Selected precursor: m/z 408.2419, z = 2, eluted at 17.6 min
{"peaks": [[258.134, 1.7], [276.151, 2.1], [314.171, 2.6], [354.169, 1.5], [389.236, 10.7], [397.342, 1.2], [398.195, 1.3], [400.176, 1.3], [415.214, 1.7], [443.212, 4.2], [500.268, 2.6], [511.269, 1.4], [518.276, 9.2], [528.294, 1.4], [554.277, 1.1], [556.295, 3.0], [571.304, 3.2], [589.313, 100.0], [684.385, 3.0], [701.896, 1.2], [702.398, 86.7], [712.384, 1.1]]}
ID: ILAELEK
Match confidence: 50%
Competing matches: LIAELEK (30%); LLAELEK (15%)
Measured neutral mass: 814.469 Da
Fragment annotation, taking the likeliest candidate: y2 (276.151); y3 (389.236); internal AELE (443.212); y4-H2O (500.268); y4 (518.276); y5-H2O (571.304); y5 (589.313); y6-H2O (684.385); y6 (702.398)

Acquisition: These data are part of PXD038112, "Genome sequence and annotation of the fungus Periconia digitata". Species sampled: Periconia digitata. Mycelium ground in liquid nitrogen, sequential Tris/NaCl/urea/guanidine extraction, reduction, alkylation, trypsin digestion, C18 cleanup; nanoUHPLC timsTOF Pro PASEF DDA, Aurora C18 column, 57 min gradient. Protease used: trypsin. MS used: timsTOF Pro.